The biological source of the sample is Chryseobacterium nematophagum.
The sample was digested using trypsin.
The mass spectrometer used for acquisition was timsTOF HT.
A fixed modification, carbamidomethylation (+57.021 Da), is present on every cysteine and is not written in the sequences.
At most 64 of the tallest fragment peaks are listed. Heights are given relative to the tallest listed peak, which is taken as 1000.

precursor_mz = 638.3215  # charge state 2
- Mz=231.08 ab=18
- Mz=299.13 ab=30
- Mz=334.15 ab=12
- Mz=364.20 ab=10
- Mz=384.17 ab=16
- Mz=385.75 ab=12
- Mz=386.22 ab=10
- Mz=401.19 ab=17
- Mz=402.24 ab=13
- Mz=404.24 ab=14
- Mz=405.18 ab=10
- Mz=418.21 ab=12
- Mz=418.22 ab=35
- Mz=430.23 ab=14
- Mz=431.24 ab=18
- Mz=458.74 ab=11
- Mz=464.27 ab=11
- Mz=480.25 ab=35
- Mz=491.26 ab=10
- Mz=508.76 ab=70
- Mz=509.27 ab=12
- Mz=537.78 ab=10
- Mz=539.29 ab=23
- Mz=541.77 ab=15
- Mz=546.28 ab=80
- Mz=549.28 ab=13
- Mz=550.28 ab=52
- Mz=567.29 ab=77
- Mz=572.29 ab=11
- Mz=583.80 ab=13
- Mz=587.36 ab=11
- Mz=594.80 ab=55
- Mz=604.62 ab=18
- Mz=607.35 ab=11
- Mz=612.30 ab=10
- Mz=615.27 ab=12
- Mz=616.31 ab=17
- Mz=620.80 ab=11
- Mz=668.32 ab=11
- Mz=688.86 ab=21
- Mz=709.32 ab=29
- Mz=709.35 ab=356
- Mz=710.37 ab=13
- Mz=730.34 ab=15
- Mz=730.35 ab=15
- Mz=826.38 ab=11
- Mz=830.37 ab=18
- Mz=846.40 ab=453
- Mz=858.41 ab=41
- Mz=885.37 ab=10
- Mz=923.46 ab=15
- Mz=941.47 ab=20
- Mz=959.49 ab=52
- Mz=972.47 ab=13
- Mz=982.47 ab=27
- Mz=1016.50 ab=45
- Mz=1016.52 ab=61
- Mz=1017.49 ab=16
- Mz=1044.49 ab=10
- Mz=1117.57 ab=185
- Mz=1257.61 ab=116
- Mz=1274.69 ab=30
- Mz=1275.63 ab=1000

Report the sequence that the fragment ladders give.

The precursor is at m/z 638.3215, its charge is 2+, and its neutral mass is 1274.628 Da.

y ladder (C-terminus first), start = water + proton (19.018):
y ion 418.22: +399.20 = unidentified residues
y ion 546.28: +128.06 = Q
y ion 709.35: +163.07 = Y
y ion 846.40: +137.05 = H
y ion 959.49: +113.09 = L/I
y ion 1016.50: +57.01 = G
y ion 1117.57: +101.07 = T
Remainder from the last y ion to MH+: 158.07 = a gap that could be A + S, or G + T

b ions, from the N-terminus, starting at a proton (1.007):
b ion 430.23: +429.22 = unidentified residues
b ion 567.29: +137.06 = H
b ion 730.35: +163.06 = Y
b ion 858.41: +128.06 = Q
b ion 1044.49: +186.08 = W
Remainder from the last b ion to MH+ minus water: 213.14 = a gap that could be G + R

Sequence with mass gaps: {158.07}TGLHYQW{213.14}. Any L could be I.

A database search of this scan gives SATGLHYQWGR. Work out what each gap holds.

158.07: SA, 158.069 by calculation
213.14: GR, 213.123 by calculation
Whole peptide: calculated 1274.616 Da, measured 1274.628.

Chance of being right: 99%
Explained peaks: 418.22 -> y3; 546.28 -> y4; 709.35 -> y5; 846.40 -> y6; 959.49 -> y7; 480.25 -> y7^2; 1016.50 -> y8; 508.76 -> y8^2; 1117.57 -> y9; 594.80 -> y10^2; 430.23 -> b5; 567.29 -> b6; 730.35 -> b7; 858.41 -> b8; 1044.49 -> b9; 401.19 -> y3-NH3; 550.28 -> y9-H2O^2; 299.13 -> b4-H2O; 549.28 -> b6-H2O; 402.24 -> a5; 539.29 -> a6; 1275.63 -> p; 615.27 -> HYQW internal